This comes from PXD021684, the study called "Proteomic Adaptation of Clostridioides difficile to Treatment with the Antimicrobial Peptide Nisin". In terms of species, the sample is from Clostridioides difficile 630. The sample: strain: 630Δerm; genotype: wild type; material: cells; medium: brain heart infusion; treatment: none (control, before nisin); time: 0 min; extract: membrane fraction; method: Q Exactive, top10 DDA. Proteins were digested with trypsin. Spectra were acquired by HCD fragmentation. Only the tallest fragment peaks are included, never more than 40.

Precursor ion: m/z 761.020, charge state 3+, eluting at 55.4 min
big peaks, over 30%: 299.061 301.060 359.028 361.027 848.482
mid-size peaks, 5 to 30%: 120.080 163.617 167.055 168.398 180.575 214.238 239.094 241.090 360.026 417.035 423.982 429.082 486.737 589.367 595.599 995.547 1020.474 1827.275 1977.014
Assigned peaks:
120.080  immonium F
589.367  y5
848.482  y8
995.547  y9
Peptide matches:
  VMSFSNTEM[+15.9949]NEFSTASLITR - 0.30
  VM[+15.9949]SFSNTEMNEFSTASLITR - 0.30